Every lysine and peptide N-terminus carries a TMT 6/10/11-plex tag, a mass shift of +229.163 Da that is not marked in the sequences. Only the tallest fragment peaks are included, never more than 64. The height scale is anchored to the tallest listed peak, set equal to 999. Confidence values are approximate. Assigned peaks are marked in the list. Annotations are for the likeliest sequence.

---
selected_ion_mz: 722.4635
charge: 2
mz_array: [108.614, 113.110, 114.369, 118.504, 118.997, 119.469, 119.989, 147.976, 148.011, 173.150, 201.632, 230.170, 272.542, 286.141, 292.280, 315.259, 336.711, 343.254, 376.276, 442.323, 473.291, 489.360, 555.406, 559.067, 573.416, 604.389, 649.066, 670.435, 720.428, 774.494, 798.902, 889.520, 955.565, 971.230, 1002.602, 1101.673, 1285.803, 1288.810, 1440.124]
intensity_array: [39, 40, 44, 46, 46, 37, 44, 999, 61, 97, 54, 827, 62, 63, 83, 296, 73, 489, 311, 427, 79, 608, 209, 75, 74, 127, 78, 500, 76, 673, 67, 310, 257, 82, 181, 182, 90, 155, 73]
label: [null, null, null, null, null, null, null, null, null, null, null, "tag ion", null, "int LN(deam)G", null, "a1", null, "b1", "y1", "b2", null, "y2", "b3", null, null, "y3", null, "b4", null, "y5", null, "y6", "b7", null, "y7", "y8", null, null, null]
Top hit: IVLN(deam)GIDLK
Estimated probability: 0.99
PTMs: deamidation on N4 | Calculated monoisotopic mass: 1442.9114 Da | Error: +0.7 ppm | Intensity explained: 68% | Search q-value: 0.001

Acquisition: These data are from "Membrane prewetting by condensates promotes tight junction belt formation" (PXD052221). The biological source of the sample is Canis lupus familiaris. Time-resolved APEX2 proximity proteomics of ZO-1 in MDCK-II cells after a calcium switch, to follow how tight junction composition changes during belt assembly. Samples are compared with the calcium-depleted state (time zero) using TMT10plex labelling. Experimental condition: strain: MDCK-II. For digestion, trypsin was used. Mass spectrometer: Orbitrap Fusion Lumos.